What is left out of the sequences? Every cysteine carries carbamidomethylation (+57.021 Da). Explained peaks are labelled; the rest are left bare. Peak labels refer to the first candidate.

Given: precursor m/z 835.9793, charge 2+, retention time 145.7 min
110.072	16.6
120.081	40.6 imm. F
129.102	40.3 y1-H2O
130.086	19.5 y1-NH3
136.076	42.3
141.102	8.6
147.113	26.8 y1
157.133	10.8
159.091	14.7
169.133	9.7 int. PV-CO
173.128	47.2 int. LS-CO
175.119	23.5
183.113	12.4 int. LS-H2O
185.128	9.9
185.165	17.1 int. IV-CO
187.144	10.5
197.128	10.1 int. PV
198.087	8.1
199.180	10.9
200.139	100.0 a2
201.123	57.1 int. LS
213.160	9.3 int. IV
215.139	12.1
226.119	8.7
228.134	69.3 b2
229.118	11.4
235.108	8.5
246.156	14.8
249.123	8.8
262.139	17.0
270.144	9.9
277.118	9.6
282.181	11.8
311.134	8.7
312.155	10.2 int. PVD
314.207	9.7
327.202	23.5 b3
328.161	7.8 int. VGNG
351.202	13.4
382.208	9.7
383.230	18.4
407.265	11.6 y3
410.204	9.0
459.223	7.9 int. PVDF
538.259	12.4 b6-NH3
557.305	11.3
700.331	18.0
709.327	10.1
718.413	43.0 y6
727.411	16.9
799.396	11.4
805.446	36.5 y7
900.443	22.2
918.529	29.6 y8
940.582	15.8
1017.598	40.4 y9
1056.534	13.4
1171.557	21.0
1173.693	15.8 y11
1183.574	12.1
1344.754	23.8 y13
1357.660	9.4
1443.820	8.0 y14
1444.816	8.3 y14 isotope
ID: NIVGNGVVLSPVDFIK (confident, 99%)
PTMs: none | Calculated mass: 1669.9403 Da | Error: +2.2 ppm | Cleavages seen: 9 of 15 | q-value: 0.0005

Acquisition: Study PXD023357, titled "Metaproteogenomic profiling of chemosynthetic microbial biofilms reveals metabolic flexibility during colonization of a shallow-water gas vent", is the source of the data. Peptides were generated by digestion with trypsin.